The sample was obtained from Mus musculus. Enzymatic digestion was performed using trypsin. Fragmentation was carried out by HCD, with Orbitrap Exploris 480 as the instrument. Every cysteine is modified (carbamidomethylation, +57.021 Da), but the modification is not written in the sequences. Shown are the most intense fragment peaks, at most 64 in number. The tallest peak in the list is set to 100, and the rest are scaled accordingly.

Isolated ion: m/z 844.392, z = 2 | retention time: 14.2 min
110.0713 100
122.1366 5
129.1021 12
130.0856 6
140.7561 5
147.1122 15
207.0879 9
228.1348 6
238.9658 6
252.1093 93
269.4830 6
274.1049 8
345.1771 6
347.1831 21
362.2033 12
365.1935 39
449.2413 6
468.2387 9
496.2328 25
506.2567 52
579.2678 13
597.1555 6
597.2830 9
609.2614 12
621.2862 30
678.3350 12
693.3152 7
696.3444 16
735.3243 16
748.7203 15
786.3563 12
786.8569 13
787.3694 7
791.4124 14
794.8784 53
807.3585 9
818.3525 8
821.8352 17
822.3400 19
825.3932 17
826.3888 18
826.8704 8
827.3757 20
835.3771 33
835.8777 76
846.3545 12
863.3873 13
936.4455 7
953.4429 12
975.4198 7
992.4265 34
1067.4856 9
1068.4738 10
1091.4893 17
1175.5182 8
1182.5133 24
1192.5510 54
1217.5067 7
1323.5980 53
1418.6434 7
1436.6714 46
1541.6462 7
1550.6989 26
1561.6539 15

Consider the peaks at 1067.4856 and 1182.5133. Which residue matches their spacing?
The residue matching the gap of 115.0277 is asparagine (N) with deamidation, residue mass 115.0269.

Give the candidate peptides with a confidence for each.
* HNLMTVEQNN(deam)GSSQK | 0.99

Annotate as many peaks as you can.
110.07: Imm-H, 129.10: y1-H2O, 130.09: y1-NH3, 147.11: y1, 228.13: int(NL), 252.11: b2, 345.18: y3-NH3, 347.18: b3-H2O, 362.20: y3, 365.19: b3, 449.24: y4, 468.24: a4, 496.23: b4, 506.26: y5, 579.27: b5-H2O, 597.28: b5, 621.29: y6, 678.34: b6-H2O, 696.34: b6, 735.32: y7, 825.39: b7, 835.38: p-H2O²⁺, 835.88: p-NH3²⁺, 846.35: y8-NH3, 863.39: y8, 953.44: b8, 975.42: y9-NH3, 992.43: y9, 1067.49: b9, 1091.49: y10, 1175.52: y11-NH3, 1182.51: b10, 1192.55: y11, 1323.60: y12, 1418.64: y13-H2O, 1436.67: y13, 1541.65: b14, 1550.70: y14